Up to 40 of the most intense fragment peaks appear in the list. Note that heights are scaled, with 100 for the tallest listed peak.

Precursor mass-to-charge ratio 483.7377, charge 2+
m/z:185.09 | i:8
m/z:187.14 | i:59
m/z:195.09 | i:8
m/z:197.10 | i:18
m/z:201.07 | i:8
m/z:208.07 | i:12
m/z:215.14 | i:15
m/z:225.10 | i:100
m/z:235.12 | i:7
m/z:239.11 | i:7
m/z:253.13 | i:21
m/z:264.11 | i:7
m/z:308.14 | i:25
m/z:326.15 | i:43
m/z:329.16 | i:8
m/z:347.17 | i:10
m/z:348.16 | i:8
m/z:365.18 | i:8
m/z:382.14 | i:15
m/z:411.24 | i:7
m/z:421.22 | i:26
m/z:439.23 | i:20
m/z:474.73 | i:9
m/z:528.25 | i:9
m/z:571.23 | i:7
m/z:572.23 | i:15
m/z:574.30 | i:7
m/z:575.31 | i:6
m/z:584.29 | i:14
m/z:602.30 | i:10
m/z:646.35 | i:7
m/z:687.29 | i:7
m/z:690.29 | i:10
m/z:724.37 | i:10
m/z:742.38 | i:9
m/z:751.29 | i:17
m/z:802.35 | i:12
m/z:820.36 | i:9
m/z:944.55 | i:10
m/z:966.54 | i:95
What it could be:
1) SHTIYW(diox)K (prob. 0.90)
Modifications: dioxidation on W6
Precursor mass error: +0.2 ppm
Matched intensity: 64%
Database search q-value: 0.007
Protein match: Acetyl-CoA carboxylase (ACC1, Q00955)
Position in protein: 671-677
Taxon: Saccharomyces cerevisiae
Neutral mass: 965.461 Da
Residues the ladder does not order: S1-H2
Fragment assignments:
m/z:185.09 | i:8 | ann:n/a
m/z:187.14 | i:59 | ann:TI-CO internal
m/z:195.09 | i:8 | ann:n/a
m/z:197.10 | i:18 | ann:a2
m/z:201.07 | i:8 | ann:n/a
m/z:208.07 | i:12 | ann:n/a
m/z:215.14 | i:15 | ann:TI internal
m/z:225.10 | i:100 | ann:b2
m/z:235.12 | i:7 | ann:n/a
m/z:239.11 | i:7 | ann:HT internal
m/z:253.13 | i:21 | ann:n/a
m/z:264.11 | i:7 | ann:n/a
m/z:308.14 | i:25 | ann:b3-H2O
m/z:326.15 | i:43 | ann:b3
m/z:329.16 | i:8 | ann:n/a
m/z:347.17 | i:10 | ann:y2-H2O
m/z:348.16 | i:8 | ann:y2-NH3
m/z:365.18 | i:8 | ann:y2
m/z:382.14 | i:15 | ann:YW(diox) internal
m/z:411.24 | i:7 | ann:a4
m/z:421.22 | i:26 | ann:b4-H2O
m/z:439.23 | i:20 | ann:b4
m/z:474.73 | i:9 | ann:precursor-H2O++
m/z:528.25 | i:9 | ann:y3
m/z:571.23 | i:7 | ann:n/a
m/z:572.23 | i:15 | ann:n/a
m/z:574.30 | i:7 | ann:a5
m/z:575.31 | i:6 | ann:n/a
m/z:584.29 | i:14 | ann:b5-H2O
m/z:602.30 | i:10 | ann:b5
m/z:646.35 | i:7 | ann:n/a
m/z:687.29 | i:7 | ann:n/a
m/z:690.29 | i:10 | ann:n/a
m/z:724.37 | i:10 | ann:y5-H2O
m/z:742.38 | i:9 | ann:y5
m/z:751.29 | i:17 | ann:n/a
m/z:802.35 | i:12 | ann:b6-H2O
m/z:820.36 | i:9 | ann:b6
m/z:944.55 | i:10 | ann:n/a
m/z:966.54 | i:95 | ann:n/a

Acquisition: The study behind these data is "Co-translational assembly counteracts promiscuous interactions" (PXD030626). In terms of species, the sample is from Saccharomyces cerevisiae. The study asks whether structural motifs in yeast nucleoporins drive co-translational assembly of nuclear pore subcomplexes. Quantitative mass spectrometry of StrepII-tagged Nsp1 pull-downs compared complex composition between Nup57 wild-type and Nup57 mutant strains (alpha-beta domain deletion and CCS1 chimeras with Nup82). Recorded for this sample: material: affinity pull-down eluate. Proteins were cut into peptides with trypsin. Tandem mass spectra were obtained on Orbitrap Fusion Lumos. Fragments with a clear isotope pattern were recalculated as singly charged ions.